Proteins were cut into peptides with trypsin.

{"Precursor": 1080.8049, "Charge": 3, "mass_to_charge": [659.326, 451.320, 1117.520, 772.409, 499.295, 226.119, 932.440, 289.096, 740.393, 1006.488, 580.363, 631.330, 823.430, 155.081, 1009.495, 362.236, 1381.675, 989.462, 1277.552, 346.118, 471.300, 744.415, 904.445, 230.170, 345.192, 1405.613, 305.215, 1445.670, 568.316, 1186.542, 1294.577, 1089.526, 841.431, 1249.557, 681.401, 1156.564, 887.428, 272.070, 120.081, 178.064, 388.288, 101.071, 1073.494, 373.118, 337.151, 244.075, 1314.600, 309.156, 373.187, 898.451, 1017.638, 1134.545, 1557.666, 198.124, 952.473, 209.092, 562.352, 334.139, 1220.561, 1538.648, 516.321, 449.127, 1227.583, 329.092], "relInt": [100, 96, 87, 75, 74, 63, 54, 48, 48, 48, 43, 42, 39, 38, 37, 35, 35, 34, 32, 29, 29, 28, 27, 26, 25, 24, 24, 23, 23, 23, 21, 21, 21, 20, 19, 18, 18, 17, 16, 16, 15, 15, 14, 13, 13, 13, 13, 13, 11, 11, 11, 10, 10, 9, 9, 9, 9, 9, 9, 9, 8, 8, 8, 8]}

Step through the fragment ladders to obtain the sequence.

The precursor is at m/z 1080.8049, its charge is 3+, and its neutral mass is 3239.393 Da.

y fragments, read from the C-terminus, starting with one water and one proton (19.018):
y1 451.320: +432.302 = K(+304.21)
y2 580.363: +129.043 = E
y3 740.393: +160.030 = C(+57.02)
y4 887.428: +147.035 = M(+15.99)
y(n) 1073.494: +186.066 = a gap, perhaps W, or A + D, or E + G
y(n) 1220.561: +147.067 = F
y(n) 1445.670: +225.109 = a gap, perhaps P + Q
Step from the last y ion to MH+: 1794.73 = an unassigned stretch

Reading from the N-terminal end, the b series starts at a proton (1.007):
b1 362.236: +361.229 = G with the terminal +304.21
b2 499.295: +137.059 = H
b3 659.326: +160.031 = C(+57.02)
b4 772.409: +113.083 = L/I
b5 932.440: +160.031 = C(+57.02)
b6 989.462: +57.022 = G
b7 1117.520: +128.058 = Q
b8 1277.552: +160.032 = C(+57.02)
b9 1405.613: +128.061 = Q

b 1405.613 plus y 1445.670 differs from the neutral mass plus two protons by 390.12 = an unassigned stretch

The steps fix [TMTpro]-GHC[Carbamidomethyl]LC[Carbamidomethyl]GQC[Carbamidomethyl]Q[390.12][225.109]F[186.066]M[Oxidation]C[Carbamidomethyl]EK[TMTpro], where a mass stands for residues that they leave open. Read L as L or I.

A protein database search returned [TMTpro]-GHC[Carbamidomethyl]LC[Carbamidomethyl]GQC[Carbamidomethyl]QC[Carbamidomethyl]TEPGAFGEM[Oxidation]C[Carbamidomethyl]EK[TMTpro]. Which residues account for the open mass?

The gap of 390.12 is C[Carbamidomethyl]TE, calculated 390.121.
The gap of 225.109 is PGA, calculated 225.111.
The gap of 186.066 is GE, calculated 186.064.
Peptide mass: 3239.388 Da (calculated).

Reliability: 99%
Peak identities: b3 = 659.326, y1 = 451.320, b7 = 1117.520, b4 = 772.409, b2 = 499.295, int(PGA) = 226.119, b5 = 932.440, int(QC[Carbamidomethyl]) = 289.096, y3 = 740.393, y2 = 580.363, a3 = 631.330, y4-64 = 823.430, int(PG) = 155.081, y6-64 = 1009.495, b1 = 362.236, y10-64 = 1381.675, b6 = 989.462, b8 = 1277.552, int(C[Carbamidomethyl]GQ) = 346.118, a2 = 471.300, a4 = 744.415, a5 = 904.445, b9 = 1405.613, whole tag = 305.215, y10 = 1445.670, a7 = 1089.526, a8 = 1249.557, y7-64 = 1156.564, y4 = 887.428, F immonium = 120.081, Q immonium = 101.071, y6 = 1073.494, int(PGAF) = 373.187, y5-64 = 952.473, y2-18 = 562.352, int(FGE) = 334.139, y7 = 1220.561, int(C[Carbamidomethyl]QC[Carbamidomethyl]) = 449.127